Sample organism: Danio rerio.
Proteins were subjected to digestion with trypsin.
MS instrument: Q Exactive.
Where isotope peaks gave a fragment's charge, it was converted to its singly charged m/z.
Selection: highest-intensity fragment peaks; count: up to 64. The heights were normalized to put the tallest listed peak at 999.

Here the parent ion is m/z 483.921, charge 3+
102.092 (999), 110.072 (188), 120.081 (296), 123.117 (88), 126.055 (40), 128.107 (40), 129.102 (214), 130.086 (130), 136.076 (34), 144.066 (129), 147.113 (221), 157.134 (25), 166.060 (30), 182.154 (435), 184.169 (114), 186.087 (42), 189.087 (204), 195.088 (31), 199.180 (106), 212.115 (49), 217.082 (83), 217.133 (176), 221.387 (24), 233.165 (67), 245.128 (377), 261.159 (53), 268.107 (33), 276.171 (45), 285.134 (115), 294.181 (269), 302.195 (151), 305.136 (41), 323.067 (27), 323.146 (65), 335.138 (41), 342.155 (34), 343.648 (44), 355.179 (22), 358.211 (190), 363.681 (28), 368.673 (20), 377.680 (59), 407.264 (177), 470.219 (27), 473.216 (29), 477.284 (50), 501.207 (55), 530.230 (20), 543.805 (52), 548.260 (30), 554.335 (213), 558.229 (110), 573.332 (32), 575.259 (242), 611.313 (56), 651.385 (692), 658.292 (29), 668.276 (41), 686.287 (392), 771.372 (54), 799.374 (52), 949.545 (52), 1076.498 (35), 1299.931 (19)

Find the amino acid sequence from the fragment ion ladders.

Precursor m/z 483.921 at 3+ works out to 1448.741 Da neutral mass.

y series | from C-terminus | start H2O + H+ (19.018):
y1 147.113: +128.095 = K
y2 294.181: +147.068 = F
y3 407.264: +113.083 = L/I
y4 554.335: +147.071 = F
y5 651.385: +97.050 = P
y ion 949.545: +298.160 = residues left unassigned
Difference between MH+ and the last y ion: 500.20 = residues left unassigned

b series, N-terminal end first, starting from the mass of a proton (1.007):
b2 217.082: +216.075 = possibly D + T, or E + S (order not shown)
b4 501.207: +284.125 = possibly F + H (order not shown)
b5 558.229: +57.022 = G
b6 686.287: +128.058 = Q
b7 799.374: +113.087 = L/I

Sequence with mass gaps: {216.075}{284.125}GQLPFLFK. I and L are not distinguished.

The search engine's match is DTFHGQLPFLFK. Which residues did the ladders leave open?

The gap of 216.075 is DT, calculated 216.075.
The gap of 284.125 is FH, calculated 284.127.
The whole peptide comes to 1448.745 Da, against 1448.741 measured.

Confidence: very high
Ion assignments: 651.385 [y5] | 686.287 [b6] | 245.128 [internal PF] | 120.081 [Imm-F] | 294.181 [y2] | 147.113 [y1] | 129.102 [y1-H2O] | 554.335 [y4] | 189.087 [a2] | 358.211 [internal LPF] | 110.072 [Imm-H] | 407.264 [y3] | 217.133 [internal PF-CO] | 130.086 [y1-NH3] | 285.134 [internal FH] | 558.229 [b5] | 217.082 [b2] | 233.165 [internal FL-CO] | 323.146 [internal HGQ] | 501.207 [b4] | 261.159 [internal FL] | 543.805 [y9 2+] | 949.545 [y8] | 799.374 [b7] | 276.171 [y2-H2O] | 343.648 [b6 2+] | 186.087 [internal GQ] | 335.138 [b6-NH3 2+] | 668.276 [b6-H2O] | 342.155 [internal FHG] | 195.088 [internal HG] | 658.292 [a6] | 473.216 [a4]